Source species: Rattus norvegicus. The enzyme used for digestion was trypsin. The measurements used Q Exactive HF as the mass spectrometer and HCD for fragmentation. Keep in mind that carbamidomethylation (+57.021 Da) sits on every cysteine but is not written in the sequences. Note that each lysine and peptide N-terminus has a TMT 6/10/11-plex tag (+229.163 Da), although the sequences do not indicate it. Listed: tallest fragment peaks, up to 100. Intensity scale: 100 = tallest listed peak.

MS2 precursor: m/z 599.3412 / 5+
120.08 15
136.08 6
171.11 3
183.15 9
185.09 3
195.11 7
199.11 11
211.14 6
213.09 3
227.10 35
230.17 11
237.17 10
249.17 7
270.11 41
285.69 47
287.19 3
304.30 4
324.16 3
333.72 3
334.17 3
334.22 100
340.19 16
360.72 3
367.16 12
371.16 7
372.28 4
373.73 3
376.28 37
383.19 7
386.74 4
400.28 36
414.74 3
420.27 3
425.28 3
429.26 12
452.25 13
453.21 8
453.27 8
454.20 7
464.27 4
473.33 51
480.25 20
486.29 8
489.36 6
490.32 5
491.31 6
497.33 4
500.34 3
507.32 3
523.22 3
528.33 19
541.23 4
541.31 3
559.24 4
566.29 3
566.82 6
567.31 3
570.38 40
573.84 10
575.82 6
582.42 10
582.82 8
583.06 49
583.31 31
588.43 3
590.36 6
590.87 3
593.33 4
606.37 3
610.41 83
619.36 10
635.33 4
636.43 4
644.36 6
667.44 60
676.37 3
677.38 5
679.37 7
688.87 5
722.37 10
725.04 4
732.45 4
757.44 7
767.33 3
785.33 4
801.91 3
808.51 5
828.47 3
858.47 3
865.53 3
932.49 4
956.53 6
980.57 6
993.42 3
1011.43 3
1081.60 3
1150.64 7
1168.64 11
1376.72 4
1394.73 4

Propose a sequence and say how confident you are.
GIPLPTGDTSPEPELLPGDPLPPPK [99%]

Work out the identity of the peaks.
internal-PT-CO 171.11 | internal-IP-CO 183.15 | internal-SP 185.09 | internal-PP 195.11 | internal-PT 199.11 | internal-IP 211.14 | internal-DP 213.09 | internal-PE 227.10 | whole tag 230.17 | y2^2 237.17 | internal-PGD 270.11 | y3^2 285.69 | b1 287.19 | internal-PEP 324.16 | y4^2 334.22 | internal-PEL 340.19 | internal-PGDP 367.16 | internal-PTGD 371.16 | a2 372.28 | y1 376.28 | internal-LPGD 383.19 | b2 400.28 | internal-PELL 453.27 | y2 473.33 | internal-PGDPL 480.25 | b3 497.33 | internal-PTGDTS 559.24 | y3 570.38 | y9^2 573.84 | b4 610.41 | y4 667.44 | internal-PEPELL 679.37 | b6 808.51 | b7 865.53 | y16^2 956.53 | b8 980.57 | b10-H2O 1150.64 | b10 1168.64 | b12-H2O 1376.72 | b12 1394.73

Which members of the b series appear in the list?
b1, b2, b3, b4, b6, b7, b8, b10 and b12.